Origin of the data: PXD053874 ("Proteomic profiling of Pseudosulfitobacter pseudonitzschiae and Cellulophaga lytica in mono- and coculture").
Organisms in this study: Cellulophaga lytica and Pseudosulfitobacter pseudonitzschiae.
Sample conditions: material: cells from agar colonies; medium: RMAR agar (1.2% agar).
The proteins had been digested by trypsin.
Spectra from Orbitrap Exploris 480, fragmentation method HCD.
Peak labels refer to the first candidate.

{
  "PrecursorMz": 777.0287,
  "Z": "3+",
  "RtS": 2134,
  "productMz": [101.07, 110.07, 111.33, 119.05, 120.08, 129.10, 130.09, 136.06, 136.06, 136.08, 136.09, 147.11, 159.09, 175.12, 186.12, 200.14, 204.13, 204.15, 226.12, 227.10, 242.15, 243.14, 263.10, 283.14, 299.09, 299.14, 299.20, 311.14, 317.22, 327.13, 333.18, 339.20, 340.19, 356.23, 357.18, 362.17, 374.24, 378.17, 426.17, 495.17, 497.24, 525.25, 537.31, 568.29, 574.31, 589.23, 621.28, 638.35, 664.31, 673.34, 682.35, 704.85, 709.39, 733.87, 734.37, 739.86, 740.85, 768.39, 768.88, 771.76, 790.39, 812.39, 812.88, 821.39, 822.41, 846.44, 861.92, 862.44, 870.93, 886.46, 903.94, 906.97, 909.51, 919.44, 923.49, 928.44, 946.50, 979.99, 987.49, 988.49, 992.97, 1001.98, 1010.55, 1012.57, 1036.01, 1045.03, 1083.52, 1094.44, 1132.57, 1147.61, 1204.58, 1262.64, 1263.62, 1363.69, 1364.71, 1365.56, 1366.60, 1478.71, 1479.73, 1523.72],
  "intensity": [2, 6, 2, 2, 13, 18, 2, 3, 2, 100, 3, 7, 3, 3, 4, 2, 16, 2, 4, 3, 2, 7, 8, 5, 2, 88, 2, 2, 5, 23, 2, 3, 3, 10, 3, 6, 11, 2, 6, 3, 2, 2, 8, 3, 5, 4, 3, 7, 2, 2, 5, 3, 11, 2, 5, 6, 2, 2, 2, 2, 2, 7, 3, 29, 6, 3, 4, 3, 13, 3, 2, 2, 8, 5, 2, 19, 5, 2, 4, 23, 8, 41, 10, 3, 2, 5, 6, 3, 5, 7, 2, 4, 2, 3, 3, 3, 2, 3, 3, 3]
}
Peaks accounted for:
mz,ion
147.11,y1
204.13,y2
317.22,y3
374.24,y4
537.31,y5
638.35,y6
709.39,y7
909.51,y9
1010.55,y10
1147.61,y11
574.31,y11++
1262.64,y12
1363.69,y13
682.35,y13++
1478.71,y14
739.86,y14++
821.39,y15++
870.93,y16++
928.44,y17++
1001.98,y18++
1083.52,y19++
327.13,b2
589.23,b4
129.10,y1-H2O
130.09,y1-NH3
186.12,y2-H2O
356.23,y4-H2O
673.34,y13-H2O++
812.39,y15-H2O++
812.88,y15-NH3++
861.92,y16-H2O++
919.44,y17-H2O++
992.97,y18-H2O++
299.14,a2
263.10,int. FD
283.14,int. YF-CO
311.14,int. YF
362.17,int. FDV
378.17,int. DVY
426.17,int. YFD
495.17,int. YDTD
110.07,imm H
120.08,imm F
136.08,imm Y
Interpretation: YYFDVYDTDHTSIATYGLGK
Confidence: secure
PTMs: none | Calculated mass: 2328.0586 Da | Mass error: +2.4 ppm | Matched intensity: 76% | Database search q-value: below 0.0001 | Precursor neutral mass: 2328.064 Da | Residues the ladder does not order: S12-I13